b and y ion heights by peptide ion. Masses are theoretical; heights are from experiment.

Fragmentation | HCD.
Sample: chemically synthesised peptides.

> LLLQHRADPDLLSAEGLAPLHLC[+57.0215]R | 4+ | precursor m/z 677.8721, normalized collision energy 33
m/z=175.119 | relInt=5 | id=y1
m/z=227.175 | relInt=29 | id=b2
m/z=293.150 | relInt=17 | id=y4++
m/z=335.150 | relInt=7 | id=y2
m/z=340.259 | relInt=4 | id=b3
m/z=349.692 | relInt=4 | id=y5++
m/z=381.243 | relInt=2 | id=b6++
m/z=389.210 | relInt=1 | id=y10+++
m/z=398.218 | relInt=53 | id=y6++
m/z=416.761 | relInt=1 | id=b7++
m/z=433.737 | relInt=21 | id=y7++
m/z=448.234 | relInt=14 | id=y3
m/z=468.318 | relInt=1 | id=b4
m/z=474.275 | relInt=38 | id=b8++
m/z=490.279 | relInt=3 | id=y8++
m/z=491.612 | relInt=1 | id=b13+++
m/z=518.790 | relInt=10 | id=y9++
m/z=522.801 | relInt=1 | id=b9++
m/z=580.315 | relInt=42 | id=b10++
m/z=583.311 | relInt=8 | id=y10++
m/z=585.293 | relInt=26 | id=y4
m/z=605.377 | relInt=1 | id=b5
m/z=618.830 | relInt=5 | id=y11++
m/z=636.857 | relInt=32 | id=b11++
m/z=662.346 | relInt=17 | id=y12++
m/z=693.399 | relInt=22 | id=b12++
m/z=698.377 | relInt=12 | id=y5
m/z=718.888 | relInt=6 | id=y13++
m/z=736.915 | relInt=16 | id=b13++
m/z=747.723 | relInt=3 | id=y20+++
m/z=761.478 | relInt=1 | id=b6
m/z=772.433 | relInt=9 | id=b14++
m/z=775.430 | relInt=2 | id=y14++
m/z=790.410 | relInt=3 | id=y21+++
m/z=795.429 | relInt=100 | id=y6
m/z=828.104 | relInt=5 | id=y22+++
m/z=832.515 | relInt=1 | id=b7
m/z=832.943 | relInt=1 | id=y15++
m/z=836.954 | relInt=9 | id=b15++
m/z=845.456 | relInt=1 | id=b23+++
m/z=865.465 | relInt=36 | id=b16++
m/z=866.466 | relInt=47 | id=y7
m/z=881.469 | relInt=7 | id=y16++
m/z=922.007 | relInt=4 | id=b17++
m/z=947.542 | relInt=15 | id=b8
m/z=957.526 | relInt=4 | id=b18++
m/z=979.551 | relInt=5 | id=y8
m/z=1036.572 | relInt=13 | id=y9
m/z=1159.622 | relInt=6 | id=b10
m/z=1165.615 | relInt=6 | id=y10
m/z=1236.652 | relInt=3 | id=y11
m/z=1272.706 | relInt=4 | id=b11
m/z=1323.684 | relInt=5 | id=y12
m/z=1385.790 | relInt=3 | id=b12
m/z=1436.768 | relInt=1 | id=y13

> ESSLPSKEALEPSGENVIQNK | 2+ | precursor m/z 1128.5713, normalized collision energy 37
m/z=147.113 | relInt=16 | id=y1
m/z=217.082 | relInt=13 | id=b2
m/z=261.156 | relInt=83 | id=y2
m/z=304.114 | relInt=66 | id=b3
m/z=389.214 | relInt=63 | id=y3
m/z=417.198 | relInt=11 | id=b4
m/z=502.298 | relInt=76 | id=y4
m/z=601.367 | relInt=13 | id=y5
m/z=715.410 | relInt=25 | id=y6
m/z=729.378 | relInt=4 | id=b7
m/z=844.452 | relInt=5 | id=y7
m/z=858.420 | relInt=21 | id=b8
m/z=901.474 | relInt=19 | id=y8
m/z=920.476 | relInt=7 | id=y17++
m/z=929.457 | relInt=17 | id=b9
m/z=988.506 | relInt=10 | id=y9
m/z=998.497 | relInt=3 | id=b19++
m/z=1042.542 | relInt=9 | id=b10
m/z=1085.559 | relInt=100 | id=y10
m/z=1171.584 | relInt=23 | id=b11
m/z=1214.601 | relInt=16 | id=y11
m/z=1327.685 | relInt=11 | id=y12
m/z=1355.669 | relInt=3 | id=b13
m/z=1398.722 | relInt=12 | id=y13
m/z=1527.765 | relInt=6 | id=y14
m/z=1541.733 | relInt=2 | id=b15
m/z=1839.945 | relInt=5 | id=y17

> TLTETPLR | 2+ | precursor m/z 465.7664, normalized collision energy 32
m/z=175.119 | relInt=8 | id=y1
m/z=215.139 | relInt=26 | id=b2
m/z=243.655 | relInt=1 | id=y4++
m/z=288.203 | relInt=1 | id=y2
m/z=316.187 | relInt=2 | id=b3
m/z=385.256 | relInt=14 | id=y3
m/z=486.303 | relInt=29 | id=y4
m/z=615.346 | relInt=17 | id=y5
m/z=716.394 | relInt=100 | id=y6
m/z=829.478 | relInt=2 | id=y7

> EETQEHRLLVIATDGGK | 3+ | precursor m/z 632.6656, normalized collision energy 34
m/z=147.113 | relInt=96 | id=y1
m/z=204.134 | relInt=32 | id=y2
m/z=259.092 | relInt=24 | id=b2
m/z=261.156 | relInt=100 | id=y3
m/z=376.183 | relInt=42 | id=y4
m/z=455.704 | relInt=22 | id=b7++
m/z=477.230 | relInt=43 | id=y5
m/z=512.246 | relInt=21 | id=b8++
m/z=548.267 | relInt=89 | id=y6
m/z=568.788 | relInt=38 | id=b9++
m/z=571.848 | relInt=22 | id=y11++
m/z=618.323 | relInt=25 | id=b10++
m/z=640.378 | relInt=59 | id=y12++
m/z=661.352 | relInt=74 | id=y7
m/z=704.899 | relInt=35 | id=y13++
m/z=760.420 | relInt=72 | id=y8
m/z=760.907 | relInt=15 | id=b13++
m/z=768.928 | relInt=22 | id=y14++
m/z=819.452 | relInt=55 | id=y15++
m/z=873.504 | relInt=14 | id=y9
m/z=883.973 | relInt=11 | id=y16++
m/z=986.588 | relInt=11 | id=y10

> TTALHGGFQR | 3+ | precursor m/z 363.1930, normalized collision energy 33
m/z=175.119 | relInt=20 | id=y1
m/z=203.103 | relInt=7 | id=b2
m/z=303.178 | relInt=4 | id=y2
m/z=351.178 | relInt=89 | id=y6++
m/z=407.720 | relInt=7 | id=y7++
m/z=443.238 | relInt=6 | id=y8++
m/z=450.246 | relInt=4 | id=y3
m/z=493.762 | relInt=4 | id=y9++
m/z=507.267 | relInt=14 | id=y4
m/z=564.289 | relInt=100 | id=y5
m/z=701.348 | relInt=29 | id=y6
m/z=814.432 | relInt=8 | id=y7

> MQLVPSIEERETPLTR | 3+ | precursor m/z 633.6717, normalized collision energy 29
m/z=175.119 | relInt=3 | id=y1
m/z=260.106 | relInt=35 | id=b2
m/z=276.167 | relInt=1 | id=y2
m/z=294.179 | relInt=1 | id=y5++
m/z=373.190 | relInt=23 | id=b3
m/z=436.751 | relInt=1 | id=y7++
m/z=472.259 | relInt=3 | id=b4
m/z=486.303 | relInt=1 | id=y4
m/z=501.272 | relInt=3 | id=y8++
m/z=565.794 | relInt=1 | id=y9++
m/z=587.351 | relInt=1 | id=y5
m/z=622.336 | relInt=2 | id=y10++
m/z=665.852 | relInt=2 | id=y11++
m/z=714.378 | relInt=100 | id=y12++
m/z=716.394 | relInt=1 | id=y6
m/z=763.912 | relInt=29 | id=y13++
m/z=820.454 | relInt=64 | id=y14++
m/z=872.495 | relInt=1 | id=y7
m/z=884.484 | relInt=6 | id=y15++
m/z=1001.537 | relInt=1 | id=y8

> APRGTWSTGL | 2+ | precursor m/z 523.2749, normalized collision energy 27
m/z=132.102 | relInt=30 | id=y1
m/z=169.097 | relInt=1 | id=b2
m/z=189.123 | relInt=90 | id=y2
m/z=290.171 | relInt=38 | id=y3
m/z=325.198 | relInt=4 | id=b3
m/z=335.177 | relInt=3 | id=b6++
m/z=377.203 | relInt=9 | id=y4
m/z=378.693 | relInt=5 | id=b7++
m/z=382.220 | relInt=1 | id=b4
m/z=429.217 | relInt=6 | id=b8++
m/z=457.728 | relInt=17 | id=b9++
m/z=487.756 | relInt=6 | id=y9++
m/z=563.282 | relInt=4 | id=y5
m/z=669.347 | relInt=58 | id=b6
m/z=756.379 | relInt=78 | id=b7
m/z=857.426 | relInt=100 | id=b8
m/z=877.453 | relInt=2 | id=y8
m/z=914.448 | relInt=55 | id=b9

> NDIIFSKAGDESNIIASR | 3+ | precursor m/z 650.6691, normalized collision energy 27
m/z=175.119 | relInt=3 | id=y1
m/z=230.077 | relInt=41 | id=b2
m/z=262.151 | relInt=3 | id=y2
m/z=333.188 | relInt=14 | id=y3
m/z=343.161 | relInt=53 | id=b3
m/z=446.272 | relInt=26 | id=y4
m/z=456.245 | relInt=8 | id=b4
m/z=559.356 | relInt=8 | id=y5
m/z=566.783 | relInt=1 | id=y11++
m/z=603.314 | relInt=1 | id=b5
m/z=630.831 | relInt=17 | id=y12++
m/z=673.399 | relInt=7 | id=y6
m/z=674.347 | relInt=27 | id=y13++
m/z=747.881 | relInt=81 | id=y14++
m/z=752.868 | relInt=1 | id=b14++
m/z=760.431 | relInt=9 | id=y7
m/z=804.423 | relInt=100 | id=y15++
m/z=809.410 | relInt=2 | id=b15++
m/z=844.928 | relInt=1 | id=b16++
m/z=860.965 | relInt=30 | id=y16++
m/z=888.444 | relInt=2 | id=b17++
m/z=889.474 | relInt=9 | id=y8
m/z=889.478 | relInt=9 | id=b8
m/z=918.479 | relInt=4 | id=y17++
m/z=1061.522 | relInt=20 | id=y10
m/z=1061.526 | relInt=20 | id=b10
m/z=1132.559 | relInt=20 | id=y11
m/z=1190.569 | relInt=1 | id=b11
m/z=1260.654 | relInt=2 | id=y12
m/z=1347.686 | relInt=3 | id=y13
m/z=1391.644 | relInt=3 | id=b13

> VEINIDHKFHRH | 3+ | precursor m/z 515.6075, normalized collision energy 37
m/z=156.077 | relInt=51 | id=y1
m/z=225.122 | relInt=6 | id=y3++
m/z=229.118 | relInt=96 | id=b2
m/z=312.178 | relInt=36 | id=y2
m/z=362.704 | relInt=30 | id=y5++
m/z=411.211 | relInt=5 | id=b7++
m/z=431.233 | relInt=83 | id=y6++
m/z=449.237 | relInt=44 | id=y3
m/z=456.245 | relInt=9 | id=b4
m/z=488.747 | relInt=28 | id=y7++
m/z=545.289 | relInt=24 | id=y8++
m/z=569.329 | relInt=6 | id=b5
m/z=596.305 | relInt=100 | id=y4
m/z=602.310 | relInt=69 | id=y9++
m/z=658.852 | relInt=85 | id=y10++
m/z=723.373 | relInt=43 | id=y11++
m/z=724.400 | relInt=98 | id=y5
m/z=821.415 | relInt=6 | id=b7
m/z=861.459 | relInt=58 | id=y6
m/z=976.486 | relInt=54 | id=y7
m/z=1089.570 | relInt=13 | id=y8
m/z=1203.613 | relInt=11 | id=y9

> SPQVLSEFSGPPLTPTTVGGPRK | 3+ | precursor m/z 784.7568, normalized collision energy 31
m/z=147.113 | relInt=16 | id=y1
m/z=185.092 | relInt=11 | id=b2
m/z=313.151 | relInt=18 | id=b3
m/z=412.219 | relInt=30 | id=b4
m/z=456.767 | relInt=17 | id=y9++
m/z=507.291 | relInt=13 | id=y10++
m/z=514.310 | relInt=15 | id=y5
m/z=525.303 | relInt=21 | id=b5
m/z=612.335 | relInt=7 | id=b6
m/z=613.378 | relInt=6 | id=y6
m/z=660.885 | relInt=52 | id=y13++
m/z=689.396 | relInt=8 | id=y14++
m/z=714.426 | relInt=10 | id=y7
m/z=732.912 | relInt=10 | id=y15++
m/z=741.378 | relInt=8 | id=b7
m/z=806.446 | relInt=9 | id=y16++
m/z=815.473 | relInt=10 | id=y8
m/z=888.446 | relInt=8 | id=b8
m/z=912.526 | relInt=100 | id=y9
m/z=914.484 | relInt=14 | id=y18++
m/z=971.026 | relInt=10 | id=y19++
m/z=975.478 | relInt=7 | id=b9
m/z=1013.574 | relInt=30 | id=y10
m/z=1020.560 | relInt=8 | id=y20++
m/z=1032.500 | relInt=15 | id=b10
m/z=1126.658 | relInt=9 | id=y11
m/z=1223.711 | relInt=31 | id=y12
m/z=1320.763 | relInt=10 | id=y13
m/z=1377.785 | relInt=8 | id=y14

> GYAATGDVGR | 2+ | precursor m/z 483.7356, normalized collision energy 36
m/z=175.119 | relInt=16 | id=y1
m/z=221.092 | relInt=89 | id=b2
m/z=232.140 | relInt=9 | id=y2
m/z=292.129 | relInt=44 | id=b3
m/z=302.656 | relInt=2 | id=y6++
m/z=331.209 | relInt=100 | id=y3
m/z=363.166 | relInt=3 | id=b4
m/z=446.236 | relInt=10 | id=y4
m/z=503.257 | relInt=46 | id=y5
m/z=604.305 | relInt=75 | id=y6
m/z=675.342 | relInt=70 | id=y7
m/z=746.379 | relInt=73 | id=y8

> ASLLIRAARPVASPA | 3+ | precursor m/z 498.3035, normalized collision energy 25
m/z=159.076 | relInt=2 | id=b2
m/z=187.108 | relInt=28 | id=y2
m/z=272.160 | relInt=1 | id=b3
m/z=274.140 | relInt=2 | id=y3
m/z=385.245 | relInt=1 | id=b4
m/z=476.806 | relInt=1 | id=b9++
m/z=554.833 | relInt=3 | id=y11++
m/z=574.867 | relInt=3 | id=b11++
m/z=610.385 | relInt=8 | id=b12++
m/z=611.375 | relInt=9 | id=y12++
m/z=653.901 | relInt=100 | id=b13++
m/z=667.917 | relInt=13 | id=y13++
m/z=697.399 | relInt=1 | id=y7
m/z=702.428 | relInt=1 | id=b14++
m/z=711.433 | relInt=7 | id=y14++

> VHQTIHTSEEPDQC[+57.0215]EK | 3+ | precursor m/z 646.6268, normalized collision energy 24
m/z=147.113 | relInt=6 | id=y1
m/z=237.135 | relInt=91 | id=b2
m/z=276.155 | relInt=3 | id=y2
m/z=358.696 | relInt=24 | id=b6++
m/z=365.193 | relInt=12 | id=b3
m/z=388.666 | relInt=18 | id=y6++
m/z=409.219 | relInt=26 | id=b7++
m/z=452.735 | relInt=14 | id=b8++
m/z=517.257 | relInt=21 | id=b9++
m/z=564.245 | relInt=17 | id=y4
m/z=579.325 | relInt=3 | id=b5
m/z=581.778 | relInt=74 | id=b10++
m/z=611.748 | relInt=11 | id=y10++
m/z=680.278 | relInt=8 | id=y11++
m/z=687.818 | relInt=17 | id=b12++
m/z=716.384 | relInt=8 | id=b6
m/z=736.820 | relInt=3 | id=y12++
m/z=776.324 | relInt=55 | id=y6
m/z=787.344 | relInt=18 | id=y13++
m/z=851.373 | relInt=100 | id=y14++
m/z=896.384 | relInt=3 | id=b15++
m/z=905.367 | relInt=11 | id=y7
m/z=919.902 | relInt=4 | id=y15++
m/z=1034.410 | relInt=8 | id=y8
m/z=1121.442 | relInt=10 | id=y9
m/z=1162.549 | relInt=6 | id=b10
m/z=1222.489 | relInt=5 | id=y10

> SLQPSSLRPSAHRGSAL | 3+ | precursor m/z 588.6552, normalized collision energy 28
m/z=132.102 | relInt=1 | id=y1
m/z=201.123 | relInt=10 | id=b2
m/z=329.182 | relInt=4 | id=b3
m/z=526.291 | relInt=1 | id=y10++
m/z=527.288 | relInt=1 | id=b10++
m/z=582.833 | relInt=1 | id=y11++
m/z=626.349 | relInt=2 | id=y12++
m/z=669.865 | relInt=4 | id=y13++
m/z=709.387 | relInt=2 | id=b13++
m/z=713.383 | relInt=1 | id=b7
m/z=718.392 | relInt=100 | id=y14++
m/z=782.421 | relInt=17 | id=y15++
m/z=895.474 | relInt=1 | id=y9